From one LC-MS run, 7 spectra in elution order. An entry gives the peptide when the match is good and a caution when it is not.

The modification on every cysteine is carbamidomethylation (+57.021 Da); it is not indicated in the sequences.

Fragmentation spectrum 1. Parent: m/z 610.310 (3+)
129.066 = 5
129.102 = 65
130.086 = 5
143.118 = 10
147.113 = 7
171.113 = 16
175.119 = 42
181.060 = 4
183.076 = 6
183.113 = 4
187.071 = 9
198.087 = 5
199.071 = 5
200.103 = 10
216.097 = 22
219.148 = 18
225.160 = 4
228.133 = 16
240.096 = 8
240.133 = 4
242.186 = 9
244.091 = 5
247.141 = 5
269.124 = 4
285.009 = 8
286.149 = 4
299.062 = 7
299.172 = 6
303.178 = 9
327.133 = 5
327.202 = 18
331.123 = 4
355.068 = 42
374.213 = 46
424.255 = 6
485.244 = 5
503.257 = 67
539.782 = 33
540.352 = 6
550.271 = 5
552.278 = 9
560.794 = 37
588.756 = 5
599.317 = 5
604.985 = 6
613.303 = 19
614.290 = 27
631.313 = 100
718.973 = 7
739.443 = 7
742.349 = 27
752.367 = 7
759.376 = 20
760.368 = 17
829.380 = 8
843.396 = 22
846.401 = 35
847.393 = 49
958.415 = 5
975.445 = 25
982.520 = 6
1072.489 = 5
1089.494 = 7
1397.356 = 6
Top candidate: LKAVQAQGGESQQEAQR picked at isotope +1
Confidence: about even, 60%
Not ruled out: LKAVQAQ(deam)GGESQQEAQR [less likely, 25%]
A deamidated peptide is hard to tell from a heavier isotope of the unmodified one.
Peak labels, taking the likeliest candidate:
129.066 = 5 = unknown
129.102 = 65 = unknown
130.086 = 5 = unknown
143.118 = 10 = internal AV-CO
147.113 = 7 = unknown
171.113 = 16 = internal AV
175.119 = 42 = y1
181.060 = 4 = unknown
183.076 = 6 = unknown
183.113 = 4 = unknown
187.071 = 9 = internal GE
198.087 = 5 = internal SQ-H2O
199.071 = 5 = unknown
200.103 = 10 = internal QA
216.097 = 22 = internal SQ
219.148 = 18 = unknown
225.160 = 4 = b2-NH3
228.133 = 16 = internal VQ
240.096 = 8 = unknown
240.133 = 4 = unknown
242.186 = 9 = b2
244.091 = 5 = internal GGE
247.141 = 5 = unknown
269.124 = 4 = unknown
285.009 = 8 = unknown
286.149 = 4 = y2-NH3
299.062 = 7 = unknown
299.172 = 6 = internal AVQ
303.178 = 9 = y2
327.133 = 5 = unknown
327.202 = 18 = unknown
331.123 = 4 = internal GGES
355.068 = 42 = unknown
374.213 = 46 = y3
424.255 = 6 = unknown
485.244 = 5 = y4-H2O
503.257 = 67 = y4
539.782 = 33 = unknown
540.352 = 6 = b5
550.271 = 5 = unknown
552.278 = 9 = unknown
560.794 = 37 = unknown
588.756 = 5 = unknown
599.317 = 5 = b12²⁺
604.985 = 6 = unknown
613.303 = 19 = y5-H2O
614.290 = 27 = y5-NH3
631.313 = 100 = y5
718.973 = 7 = unknown
739.443 = 7 = b7
742.349 = 27 = y6-NH3
752.367 = 7 = unknown
759.376 = 20 = y6
760.368 = 17 = unknown
829.380 = 8 = y7-NH3
843.396 = 22 = unknown
846.401 = 35 = y7
847.393 = 49 = unknown
958.415 = 5 = y8-NH3
975.445 = 25 = y8
982.520 = 6 = b10
1072.489 = 5 = unknown
1089.494 = 7 = y10
1397.356 = 6 = unknown

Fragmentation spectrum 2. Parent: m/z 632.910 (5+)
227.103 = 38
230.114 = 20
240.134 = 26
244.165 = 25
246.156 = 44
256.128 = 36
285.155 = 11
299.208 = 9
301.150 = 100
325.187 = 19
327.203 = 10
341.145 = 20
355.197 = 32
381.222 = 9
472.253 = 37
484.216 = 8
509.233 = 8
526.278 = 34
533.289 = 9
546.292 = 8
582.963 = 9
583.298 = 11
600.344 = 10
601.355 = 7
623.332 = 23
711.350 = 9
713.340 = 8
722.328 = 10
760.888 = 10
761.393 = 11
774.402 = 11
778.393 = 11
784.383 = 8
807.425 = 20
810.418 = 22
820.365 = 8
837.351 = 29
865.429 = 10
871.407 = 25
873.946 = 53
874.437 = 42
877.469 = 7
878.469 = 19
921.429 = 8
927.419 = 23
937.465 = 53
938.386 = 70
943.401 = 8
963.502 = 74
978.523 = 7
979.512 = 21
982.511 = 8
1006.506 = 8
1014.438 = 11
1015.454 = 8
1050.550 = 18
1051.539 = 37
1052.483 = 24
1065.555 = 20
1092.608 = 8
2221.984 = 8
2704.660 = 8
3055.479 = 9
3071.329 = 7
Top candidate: SNVVSPTKNEDN(deam)GAPENSVEKPHEKPEAR
Confidence: more likely than not, 65%
Not ruled out: SNVVSPTKN(deam)EDNGAPENSVEKPHEKPEAR [less likely, 10%]; SNVVSPTKNEDNGAPEN(deam)SVEKPHEKPEAR [less likely, 10%]
Localization is not certain.
Peak labels, taking the likeliest candidate:
227.103 = 38 = unknown
230.114 = 20 = unknown
240.134 = 26 = unknown
244.165 = 25 = unknown
246.156 = 44 = y2
256.128 = 36 = unknown
285.155 = 11 = unknown
299.208 = 9 = unknown
301.150 = 100 = b3
325.187 = 19 = unknown
327.203 = 10 = internal PTK
341.145 = 20 = internal PEN
355.197 = 32 = internal EKP
381.222 = 9 = unknown
472.253 = 37 = y4
484.216 = 8 = unknown
509.233 = 8 = unknown
526.278 = 34 = unknown
533.289 = 9 = unknown
546.292 = 8 = y9²⁺
582.963 = 9 = y15³⁺
583.298 = 11 = y15³⁺+i
600.344 = 10 = y5
601.355 = 7 = unknown
623.332 = 23 = unknown
711.350 = 9 = unknown
713.340 = 8 = unknown
722.328 = 10 = unknown
760.888 = 10 = y13²⁺
761.393 = 11 = y13²⁺+i
774.402 = 11 = unknown
778.393 = 11 = unknown
784.383 = 8 = unknown
807.425 = 20 = unknown
810.418 = 22 = unknown
820.365 = 8 = unknown
837.351 = 29 = unknown
865.429 = 10 = y15-NH3²⁺
871.407 = 25 = unknown
873.946 = 53 = y15²⁺
874.437 = 42 = unknown
877.469 = 7 = unknown
878.469 = 19 = unknown
921.429 = 8 = b18²⁺
927.419 = 23 = unknown
937.465 = 53 = unknown
938.386 = 70 = unknown
943.401 = 8 = unknown
963.502 = 74 = y8
978.523 = 7 = unknown
979.512 = 21 = unknown
982.511 = 8 = unknown
1006.506 = 8 = unknown
1014.438 = 11 = unknown
1015.454 = 8 = unknown
1050.550 = 18 = unknown
1051.539 = 37 = unknown
1052.483 = 24 = unknown
1065.555 = 20 = unknown
1092.608 = 8 = unknown
2221.984 = 8 = unknown
2704.660 = 8 = unknown
3055.479 = 9 = y28-H2O
3071.329 = 7 = unknown

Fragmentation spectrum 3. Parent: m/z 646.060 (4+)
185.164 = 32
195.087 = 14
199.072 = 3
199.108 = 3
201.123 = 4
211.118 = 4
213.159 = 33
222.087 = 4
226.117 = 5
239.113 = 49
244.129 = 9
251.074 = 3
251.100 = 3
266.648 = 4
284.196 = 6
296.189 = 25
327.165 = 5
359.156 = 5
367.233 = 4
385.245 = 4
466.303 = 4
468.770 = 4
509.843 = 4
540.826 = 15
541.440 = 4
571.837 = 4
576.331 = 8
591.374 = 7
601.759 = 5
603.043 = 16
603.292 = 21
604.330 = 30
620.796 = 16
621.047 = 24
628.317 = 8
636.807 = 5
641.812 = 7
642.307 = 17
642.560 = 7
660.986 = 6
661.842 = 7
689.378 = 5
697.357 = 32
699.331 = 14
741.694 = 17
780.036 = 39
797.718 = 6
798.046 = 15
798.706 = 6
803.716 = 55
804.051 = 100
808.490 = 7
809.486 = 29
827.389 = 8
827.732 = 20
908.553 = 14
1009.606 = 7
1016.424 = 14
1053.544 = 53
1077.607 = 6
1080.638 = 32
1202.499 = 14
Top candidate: TAADKDRGEEDADGSKTQDLFRR
Confidence: highly likely, 90%
Not ruled out: -
Peak labels:
185.164 = 32 = unknown
195.087 = 14 = unknown
199.072 = 3 = unknown
199.108 = 3 = unknown
201.123 = 4 = unknown
211.118 = 4 = unknown
213.159 = 33 = unknown
222.087 = 4 = unknown
226.117 = 5 = b3-H2O
239.113 = 49 = unknown
244.129 = 9 = b3
251.074 = 3 = unknown
251.100 = 3 = unknown
266.648 = 4 = unknown
284.196 = 6 = unknown
296.189 = 25 = y4²⁺
327.165 = 5 = unknown
359.156 = 5 = b4
367.233 = 4 = unknown
385.245 = 4 = unknown
466.303 = 4 = unknown
468.770 = 4 = unknown
509.843 = 4 = unknown
540.826 = 15 = unknown
541.440 = 4 = unknown
571.837 = 4 = unknown
576.331 = 8 = unknown
591.374 = 7 = y4
601.759 = 5 = unknown
603.043 = 16 = y21⁴⁺
603.292 = 21 = y21⁴⁺+i
604.330 = 30 = y10²⁺
620.796 = 16 = y22⁴⁺
621.047 = 24 = y22⁴⁺+i
628.317 = 8 = unknown
636.807 = 5 = unknown
641.812 = 7 = unknown
642.307 = 17 = unknown
642.560 = 7 = unknown
660.986 = 6 = unknown
661.842 = 7 = y11²⁺
689.378 = 5 = y5-NH3
697.357 = 32 = y12²⁺
699.331 = 14 = unknown
741.694 = 17 = y19³⁺
780.036 = 39 = y20³⁺
797.718 = 6 = unknown
798.046 = 15 = unknown
798.706 = 6 = unknown
803.716 = 55 = y21³⁺
804.051 = 100 = y21³⁺+i
808.490 = 7 = unknown
809.486 = 29 = unknown
827.389 = 8 = y22³⁺
827.732 = 20 = unknown
908.553 = 14 = unknown
1009.606 = 7 = unknown
1016.424 = 14 = unknown
1053.544 = 53 = unknown
1077.607 = 6 = unknown
1080.638 = 32 = unknown
1202.499 = 14 = unknown

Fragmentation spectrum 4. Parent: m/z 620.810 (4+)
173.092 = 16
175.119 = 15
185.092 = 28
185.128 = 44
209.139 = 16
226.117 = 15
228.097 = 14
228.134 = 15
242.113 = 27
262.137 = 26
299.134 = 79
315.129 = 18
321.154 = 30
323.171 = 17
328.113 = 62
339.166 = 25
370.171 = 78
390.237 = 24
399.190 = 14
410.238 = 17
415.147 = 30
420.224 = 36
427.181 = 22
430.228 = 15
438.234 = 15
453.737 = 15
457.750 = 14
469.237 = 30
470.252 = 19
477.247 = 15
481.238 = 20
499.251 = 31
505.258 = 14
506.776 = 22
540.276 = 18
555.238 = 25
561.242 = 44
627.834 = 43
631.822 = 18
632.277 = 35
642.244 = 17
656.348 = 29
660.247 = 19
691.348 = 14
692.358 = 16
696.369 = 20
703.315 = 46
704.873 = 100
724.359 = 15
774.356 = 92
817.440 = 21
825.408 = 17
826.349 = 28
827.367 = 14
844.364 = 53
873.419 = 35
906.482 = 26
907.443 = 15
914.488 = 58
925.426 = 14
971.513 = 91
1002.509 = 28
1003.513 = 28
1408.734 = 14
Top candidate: ALSGTSPDDVQ(deam)PGPSVGPPSKDKDK
Confidence: more likely than not, 75%
Not ruled out: ALSGTSPDDVQPGPSVGPPSKDKDK picked at isotope +1 [less likely, 20%]
A deamidated peptide is hard to tell from a heavier isotope of the unmodified one.
Peak labels, taking the likeliest candidate:
173.092 = 16 = unknown
175.119 = 15 = unknown
185.092 = 28 = unknown
185.128 = 44 = b2
209.139 = 16 = unknown
226.117 = 15 = unknown
228.097 = 14 = unknown
228.134 = 15 = unknown
242.113 = 27 = internal GPS
262.137 = 26 = y2
299.134 = 79 = unknown
315.129 = 18 = unknown
321.154 = 30 = unknown
323.171 = 17 = unknown
328.113 = 62 = internal PDD
339.166 = 25 = internal PGPS
370.171 = 78 = unknown
390.237 = 24 = y3
399.190 = 14 = unknown
410.238 = 17 = internal PPSK
415.147 = 30 = internal SPDD
420.224 = 36 = unknown
427.181 = 22 = internal PDDV
430.228 = 15 = b5
438.234 = 15 = internal PGPSV
453.737 = 15 = unknown
457.750 = 14 = y8²⁺
469.237 = 30 = unknown
470.252 = 19 = y14³⁺
477.247 = 15 = unknown
481.238 = 20 = unknown
499.251 = 31 = b6-H2O
505.258 = 14 = y4
506.776 = 22 = unknown
540.276 = 18 = unknown
555.238 = 25 = unknown
561.242 = 44 = unknown
627.834 = 43 = y12²⁺
631.822 = 18 = unknown
632.277 = 35 = unknown
642.244 = 17 = unknown
656.348 = 29 = y13²⁺
660.247 = 19 = unknown
691.348 = 14 = unknown
692.358 = 16 = unknown
696.369 = 20 = unknown
703.315 = 46 = unknown
704.873 = 100 = y14²⁺
724.359 = 15 = unknown
774.356 = 92 = unknown
817.440 = 21 = y7
825.408 = 17 = unknown
826.349 = 28 = b9-H2O
827.367 = 14 = unknown
844.364 = 53 = b9
873.419 = 35 = unknown
906.482 = 26 = unknown
907.443 = 15 = unknown
914.488 = 58 = y8
925.426 = 14 = b10-H2O
971.513 = 91 = y9
1002.509 = 28 = unknown
1003.513 = 28 = unknown
1408.734 = 14 = y14

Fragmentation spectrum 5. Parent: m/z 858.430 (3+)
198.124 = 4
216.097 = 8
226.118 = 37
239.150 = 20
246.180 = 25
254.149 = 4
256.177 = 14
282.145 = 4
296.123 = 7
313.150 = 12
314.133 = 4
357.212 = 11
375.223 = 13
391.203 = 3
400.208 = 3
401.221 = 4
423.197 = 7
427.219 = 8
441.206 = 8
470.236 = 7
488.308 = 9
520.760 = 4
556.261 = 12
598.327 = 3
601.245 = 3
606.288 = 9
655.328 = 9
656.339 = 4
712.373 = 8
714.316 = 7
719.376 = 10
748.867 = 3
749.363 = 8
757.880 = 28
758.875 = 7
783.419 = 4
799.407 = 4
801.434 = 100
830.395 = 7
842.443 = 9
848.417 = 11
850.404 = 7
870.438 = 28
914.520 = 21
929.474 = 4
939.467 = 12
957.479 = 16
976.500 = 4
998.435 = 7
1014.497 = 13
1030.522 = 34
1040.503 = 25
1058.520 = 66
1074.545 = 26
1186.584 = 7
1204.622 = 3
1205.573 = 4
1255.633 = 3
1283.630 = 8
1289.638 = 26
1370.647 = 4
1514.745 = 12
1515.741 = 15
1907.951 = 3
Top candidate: VRPSTGNSASTPQSQCLPSEIEVK picked at isotope +1
Confidence: highly likely, 90%
Not ruled out: -
Peak labels:
198.124 = 4 = internal PQ-CO
216.097 = 8 = internal QS
226.118 = 37 = internal PQ
239.150 = 20 = b2-NH3
246.180 = 25 = y2
254.149 = 4 = unknown
256.177 = 14 = b2
282.145 = 4 = unknown
296.123 = 7 = internal PSE-H2O
313.150 = 12 = internal PQS
314.133 = 4 = internal PSE
357.212 = 11 = y3-H2O
375.223 = 13 = y3
391.203 = 3 = b8-H2O²⁺
400.208 = 3 = b8²⁺
401.221 = 4 = y7²⁺
423.197 = 7 = unknown
427.219 = 8 = internal LPSE
441.206 = 8 = internal PQSQ
470.236 = 7 = b10-H2O²⁺
488.308 = 9 = y4
520.760 = 4 = b11-H2O²⁺
556.261 = 12 = internal PSEIE
598.327 = 3 = b6
601.245 = 3 = unknown
606.288 = 9 = unknown
655.328 = 9 = internal PSEIEV
656.339 = 4 = unknown
712.373 = 8 = b7
714.316 = 7 = unknown
719.376 = 10 = unknown
748.867 = 3 = y13-H2O²⁺
749.363 = 8 = y13-NH3²⁺
757.880 = 28 = y13²⁺
758.875 = 7 = unknown
783.419 = 4 = y7-H2O
799.407 = 4 = b8
801.434 = 100 = y7
830.395 = 7 = unknown
842.443 = 9 = a9
848.417 = 11 = unknown
850.404 = 7 = unknown
870.438 = 28 = b9
914.520 = 21 = y8
929.474 = 4 = a10
939.467 = 12 = b10-H2O
957.479 = 16 = b10
976.500 = 4 = unknown
998.435 = 7 = unknown
1014.497 = 13 = unknown
1030.522 = 34 = a11
1040.503 = 25 = b11-H2O
1058.520 = 66 = b11
1074.545 = 26 = y9
1186.584 = 7 = unknown
1204.622 = 3 = unknown
1205.573 = 4 = unknown
1255.633 = 3 = a13
1283.630 = 8 = b13
1289.638 = 26 = y11
1370.647 = 4 = b14
1514.745 = 12 = y13
1515.741 = 15 = y13+i
1907.951 = 3 = unknown

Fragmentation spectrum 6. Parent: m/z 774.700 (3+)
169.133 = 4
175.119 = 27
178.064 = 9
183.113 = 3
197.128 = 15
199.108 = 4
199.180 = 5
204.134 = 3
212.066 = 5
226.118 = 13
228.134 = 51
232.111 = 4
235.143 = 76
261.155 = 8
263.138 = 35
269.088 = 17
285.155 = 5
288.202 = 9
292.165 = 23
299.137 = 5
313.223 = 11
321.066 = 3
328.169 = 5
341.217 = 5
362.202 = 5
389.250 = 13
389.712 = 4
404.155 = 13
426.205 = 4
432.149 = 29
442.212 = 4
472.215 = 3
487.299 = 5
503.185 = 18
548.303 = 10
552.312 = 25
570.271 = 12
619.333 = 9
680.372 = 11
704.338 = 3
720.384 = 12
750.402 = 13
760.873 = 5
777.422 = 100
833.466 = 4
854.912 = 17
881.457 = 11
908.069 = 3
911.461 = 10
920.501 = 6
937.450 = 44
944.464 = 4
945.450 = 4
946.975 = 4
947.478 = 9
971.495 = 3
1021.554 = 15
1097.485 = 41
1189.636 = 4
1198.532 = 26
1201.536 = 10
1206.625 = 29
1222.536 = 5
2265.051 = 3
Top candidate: YVYKPVMNQTCCPQYTIR picked at isotope +1
Confidence: highly likely, 85%
Not ruled out: -
Peak labels:
169.133 = 4 = internal PV-CO
175.119 = 27 = y1
178.064 = 9 = unknown
183.113 = 3 = unknown
197.128 = 15 = internal PV
199.108 = 4 = unknown
199.180 = 5 = unknown
204.134 = 3 = unknown
212.066 = 5 = unknown
226.118 = 13 = internal PQ
228.134 = 51 = unknown
232.111 = 4 = unknown
235.143 = 76 = a2
261.155 = 8 = unknown
263.138 = 35 = b2
269.088 = 17 = unknown
285.155 = 5 = unknown
288.202 = 9 = y2
292.165 = 23 = internal YK
299.137 = 5 = unknown
313.223 = 11 = unknown
321.066 = 3 = internal CC
328.169 = 5 = internal PVM
341.217 = 5 = unknown
362.202 = 5 = unknown
389.250 = 13 = y3
389.712 = 4 = unknown
404.155 = 13 = unknown
426.205 = 4 = b3
432.149 = 29 = unknown
442.212 = 4 = internal PVMN
472.215 = 3 = unknown
487.299 = 5 = unknown
503.185 = 18 = unknown
548.303 = 10 = unknown
552.312 = 25 = y4
570.271 = 12 = internal PVMNQ
619.333 = 9 = unknown
680.372 = 11 = y5
704.338 = 3 = unknown
720.384 = 12 = unknown
750.402 = 13 = unknown
760.873 = 5 = unknown
777.422 = 100 = y6
833.466 = 4 = unknown
854.912 = 17 = unknown
881.457 = 11 = b7
908.069 = 3 = unknown
911.461 = 10 = unknown
920.501 = 6 = unknown
937.450 = 44 = y7
944.464 = 4 = unknown
945.450 = 4 = unknown
946.975 = 4 = unknown
947.478 = 9 = unknown
971.495 = 3 = unknown
1021.554 = 15 = unknown
1097.485 = 41 = y8
1189.636 = 4 = unknown
1198.532 = 26 = y9
1201.536 = 10 = unknown
1206.625 = 29 = unknown
1222.536 = 5 = unknown
2265.051 = 3 = unknown

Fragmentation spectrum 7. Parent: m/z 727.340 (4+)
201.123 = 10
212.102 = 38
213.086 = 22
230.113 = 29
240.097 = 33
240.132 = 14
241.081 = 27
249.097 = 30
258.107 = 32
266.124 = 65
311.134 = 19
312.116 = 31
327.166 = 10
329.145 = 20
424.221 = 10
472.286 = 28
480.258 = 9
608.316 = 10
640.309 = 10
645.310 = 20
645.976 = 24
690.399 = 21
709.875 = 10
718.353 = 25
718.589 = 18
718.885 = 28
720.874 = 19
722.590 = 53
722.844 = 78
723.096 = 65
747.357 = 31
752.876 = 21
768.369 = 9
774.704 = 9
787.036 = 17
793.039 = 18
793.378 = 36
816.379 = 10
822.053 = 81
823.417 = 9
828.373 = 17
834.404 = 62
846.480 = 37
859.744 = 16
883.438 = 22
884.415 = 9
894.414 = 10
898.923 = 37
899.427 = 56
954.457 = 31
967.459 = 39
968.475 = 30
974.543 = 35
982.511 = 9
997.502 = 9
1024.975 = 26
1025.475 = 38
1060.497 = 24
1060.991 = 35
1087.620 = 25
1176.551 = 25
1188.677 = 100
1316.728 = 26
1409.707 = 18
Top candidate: QEALSGSLADHEYTARPNAFGMAQANR picked at isotope +1
Confidence: highly likely, 90%
Not ruled out: -
Peak labels:
201.123 = 10 = internal LS
212.102 = 38 = internal PN
213.086 = 22 = unknown
230.113 = 29 = a2
240.097 = 33 = b2-H2O
240.132 = 14 = unknown
241.081 = 27 = b2-NH3
249.097 = 30 = unknown
258.107 = 32 = b2
266.124 = 65 = unknown
311.134 = 19 = b3-H2O
312.116 = 31 = b3-NH3
327.166 = 10 = unknown
329.145 = 20 = b3
424.221 = 10 = b4-H2O
472.286 = 28 = unknown
480.258 = 9 = unknown
608.316 = 10 = unknown
640.309 = 10 = unknown
645.310 = 20 = y17³⁺
645.976 = 24 = unknown
690.399 = 21 = unknown
709.875 = 10 = unknown
718.353 = 25 = unknown
718.589 = 18 = unknown
718.885 = 28 = unknown
720.874 = 19 = unknown
722.590 = 53 = prec-H2O⁴⁺
722.844 = 78 = prec-NH3⁴⁺
723.096 = 65 = prec-NH3⁴⁺+i
747.357 = 31 = y7
752.876 = 21 = y14²⁺
768.369 = 9 = unknown
774.704 = 9 = unknown
787.036 = 17 = unknown
793.039 = 18 = y22³⁺
793.378 = 36 = y22³⁺+i
816.379 = 10 = unknown
822.053 = 81 = y23³⁺
823.417 = 9 = unknown
828.373 = 17 = unknown
834.404 = 62 = y15²⁺
846.480 = 37 = unknown
859.744 = 16 = y24³⁺
883.438 = 22 = y25³⁺
884.415 = 9 = unknown
894.414 = 10 = y8
898.923 = 37 = y16²⁺
899.427 = 56 = y16²⁺+i
954.457 = 31 = b10-H2O
967.459 = 39 = y17²⁺
968.475 = 30 = unknown
974.543 = 35 = unknown
982.511 = 9 = unknown
997.502 = 9 = unknown
1024.975 = 26 = y18²⁺
1025.475 = 38 = y18²⁺+i
1060.497 = 24 = y19²⁺
1060.991 = 35 = y19²⁺+i
1087.620 = 25 = unknown
1176.551 = 25 = y11
1188.677 = 100 = unknown
1316.728 = 26 = unknown
1409.707 = 18 = unknown

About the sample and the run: Sample source (organism): Homo sapiens. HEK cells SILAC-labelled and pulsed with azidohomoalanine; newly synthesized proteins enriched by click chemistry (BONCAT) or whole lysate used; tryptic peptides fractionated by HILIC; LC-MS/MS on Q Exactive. enzyme=trypsin. Which fragmentation method? HCD.